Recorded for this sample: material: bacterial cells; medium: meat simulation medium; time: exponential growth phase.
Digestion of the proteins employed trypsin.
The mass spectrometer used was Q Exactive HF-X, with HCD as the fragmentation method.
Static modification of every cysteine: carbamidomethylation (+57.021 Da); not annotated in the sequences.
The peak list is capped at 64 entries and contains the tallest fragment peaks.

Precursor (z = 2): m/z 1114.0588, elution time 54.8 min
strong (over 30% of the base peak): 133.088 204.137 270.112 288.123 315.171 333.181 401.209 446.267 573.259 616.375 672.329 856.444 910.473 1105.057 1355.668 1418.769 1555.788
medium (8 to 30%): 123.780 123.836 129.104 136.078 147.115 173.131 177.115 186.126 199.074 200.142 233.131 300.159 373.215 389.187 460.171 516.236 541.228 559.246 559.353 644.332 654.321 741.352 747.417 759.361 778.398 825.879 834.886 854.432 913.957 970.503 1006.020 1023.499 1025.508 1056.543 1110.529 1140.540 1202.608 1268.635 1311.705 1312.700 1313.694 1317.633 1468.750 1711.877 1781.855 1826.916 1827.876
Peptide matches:
- DTAIDGVSISKDDYMGIIEGK (confidence 99%)
Theoretical neutral mass: 2226.0726 Da
Precursor error: +13.7 ppm
Matched intensity: 80%
Bonds covered: 20 of 20
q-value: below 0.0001
Observed mass: 2226.103 Da
Ions assigned:
| m/z | ion |
|---|---|
| 147.12 | y1 |
| 204.14 | y2 |
| 333.18 | y3 |
| 446.27 | y4 |
| 559.35 | y5 |
| 616.38 | y6 |
| 747.42 | y7 |
| 1025.51 | y9 |
| 1140.54 | y10 |
| 1268.64 | y11 |
| 1355.67 | y12 |
| 1468.75 | y13 |
| 1555.79 | y14 |
| 778.40 | y14^2 |
| 1711.88 | y16 |
| 856.44 | y16^2 |
| 1826.92 | y17 |
| 913.96 | y17^2 |
| 970.50 | y18^2 |
| 1006.02 | y19^2 |
| 1056.54 | y20^2 |
| 288.12 | b3 |
| 401.21 | b4 |
| 516.24 | b5 |
| 573.26 | b6 |
| 672.33 | b7 |
| 759.36 | b8 |
| 1202.61 | b12 |
| 1317.63 | b13 |
| 834.89 | b16^2 |
| 1781.86 | b17 |
| 129.10 | y1-18 |
| 186.13 | y2-18 |
| 315.17 | y3-18 |
| 199.07 | b2-18 |
| 270.11 | b3-18 |
| 654.32 | b7-18 |
| 741.35 | b8-18 |
| 854.43 | b9-18 |
| 825.88 | b16-18^2 |
| 373.22 | a4 |
| 644.33 | a7 |
| 1105.06 | precursor-18^2 |
| 300.16 | int. AID |
| 136.08 | imm(Y) |